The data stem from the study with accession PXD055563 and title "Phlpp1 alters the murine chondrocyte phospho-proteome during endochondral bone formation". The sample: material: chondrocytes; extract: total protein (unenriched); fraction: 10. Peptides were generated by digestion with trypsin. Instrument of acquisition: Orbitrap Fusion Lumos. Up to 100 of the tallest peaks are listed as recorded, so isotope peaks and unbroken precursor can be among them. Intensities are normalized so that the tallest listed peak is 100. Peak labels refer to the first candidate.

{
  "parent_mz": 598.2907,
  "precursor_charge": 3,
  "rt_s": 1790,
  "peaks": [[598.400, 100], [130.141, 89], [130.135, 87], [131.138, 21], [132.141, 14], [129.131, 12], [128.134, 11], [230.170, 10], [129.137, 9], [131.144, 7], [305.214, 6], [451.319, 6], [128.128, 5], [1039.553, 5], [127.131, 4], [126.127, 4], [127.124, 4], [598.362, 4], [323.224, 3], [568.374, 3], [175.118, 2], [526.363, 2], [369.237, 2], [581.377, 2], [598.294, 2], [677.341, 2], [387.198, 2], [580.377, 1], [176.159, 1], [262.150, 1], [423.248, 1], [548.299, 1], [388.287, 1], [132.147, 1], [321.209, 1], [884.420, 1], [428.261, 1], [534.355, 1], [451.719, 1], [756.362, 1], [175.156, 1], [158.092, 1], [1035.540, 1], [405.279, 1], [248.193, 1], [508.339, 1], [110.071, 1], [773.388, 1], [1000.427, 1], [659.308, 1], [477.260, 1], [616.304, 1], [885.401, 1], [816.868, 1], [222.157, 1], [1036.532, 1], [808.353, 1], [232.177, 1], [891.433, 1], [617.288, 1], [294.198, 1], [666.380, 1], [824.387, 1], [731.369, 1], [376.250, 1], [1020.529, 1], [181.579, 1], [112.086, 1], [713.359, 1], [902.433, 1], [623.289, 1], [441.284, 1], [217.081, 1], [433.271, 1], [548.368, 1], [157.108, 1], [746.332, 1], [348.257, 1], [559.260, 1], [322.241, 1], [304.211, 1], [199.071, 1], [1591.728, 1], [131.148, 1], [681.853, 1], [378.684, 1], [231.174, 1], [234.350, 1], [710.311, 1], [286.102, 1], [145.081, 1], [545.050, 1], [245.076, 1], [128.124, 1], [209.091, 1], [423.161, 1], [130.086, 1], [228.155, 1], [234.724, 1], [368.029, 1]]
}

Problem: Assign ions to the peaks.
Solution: {"175.118": "y1 +R", "773.388": "y6", "387.198": "y6^2", "902.433": "y7 +E", "451.719": "y7^2", "623.289": "y10^2 +EVD", "376.250": "b1 +(+304.21)-A", "433.271": "b2 +G", "548.299": "b3 +D", "677.341": "b4 +E", "891.433": "b6 +VD", "157.108": "y1-18", "158.092": "y1-17", "659.308": "y5-17", "756.362": "y6-17", "378.684": "y6-17^2", "884.420": "y7-18", "885.401": "y7-17", "1000.427": "y8-17", "348.257": "a1", "405.279": "a2", "598.294": "precursor^3", "112.086": "R-17 immonium", "305.214": "cleaved tag", "126.127": "tag reporter", "127.124": "tag reporter", "127.131": "tag reporter", "128.124": "tag reporter", "128.128": "tag reporter", "128.134": "tag reporter", "129.131": "tag reporter", "129.137": "tag reporter", "130.135": "tag reporter", "130.141": "tag reporter", "131.138": "tag reporter", "131.144": "tag reporter", "131.148": "tag reporter", "132.141": "tag reporter", "132.147": "tag reporter"}

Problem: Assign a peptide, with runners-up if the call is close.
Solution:
1) (+304.21)-AGDEVDEPSERER - near certain